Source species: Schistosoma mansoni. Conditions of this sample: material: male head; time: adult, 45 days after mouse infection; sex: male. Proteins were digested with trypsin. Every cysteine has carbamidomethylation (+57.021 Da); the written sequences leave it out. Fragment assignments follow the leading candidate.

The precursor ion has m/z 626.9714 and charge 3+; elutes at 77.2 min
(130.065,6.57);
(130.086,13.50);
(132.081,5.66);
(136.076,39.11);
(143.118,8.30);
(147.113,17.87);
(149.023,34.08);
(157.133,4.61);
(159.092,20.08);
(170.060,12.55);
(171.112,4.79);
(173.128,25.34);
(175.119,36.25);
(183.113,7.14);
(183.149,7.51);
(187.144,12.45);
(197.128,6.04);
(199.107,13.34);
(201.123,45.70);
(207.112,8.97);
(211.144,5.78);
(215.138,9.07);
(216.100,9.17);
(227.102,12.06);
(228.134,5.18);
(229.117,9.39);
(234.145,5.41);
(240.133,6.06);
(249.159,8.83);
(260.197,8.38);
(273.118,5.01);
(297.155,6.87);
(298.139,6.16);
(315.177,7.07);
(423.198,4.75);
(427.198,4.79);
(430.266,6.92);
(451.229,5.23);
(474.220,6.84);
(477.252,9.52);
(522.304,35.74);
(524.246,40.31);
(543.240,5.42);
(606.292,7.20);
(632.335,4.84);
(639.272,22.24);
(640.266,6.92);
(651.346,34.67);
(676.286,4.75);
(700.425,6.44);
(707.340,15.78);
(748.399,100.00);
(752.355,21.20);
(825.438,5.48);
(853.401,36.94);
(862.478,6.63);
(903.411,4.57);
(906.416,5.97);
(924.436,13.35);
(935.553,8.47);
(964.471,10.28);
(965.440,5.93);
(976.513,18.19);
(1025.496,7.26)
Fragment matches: 175.119 y1, 524.246 y4, 639.272 y5, 752.355 y6, 853.401 y7, 427.198 y7(2+), 924.436 y8, 1025.496 y9, 273.118 y2-NH3, 906.416 y8-H2O, 297.155 int PAQ, 159.092 imm W
Candidate sequences:
  WEKPAQNTATLDSFDR: high
Chemical formula: C82H123N23O28
Monoisotopic mass: 1877.8908 Da
Error: +0.8 ppm
Cleavages seen: 7 of 15
Protein: cAMP-dependent protein kinase (C7DPD5)
Position in protein: 30-45
Species: Schistosoma mansoni
Residues the ladder does not order: W1-N7, S13-D15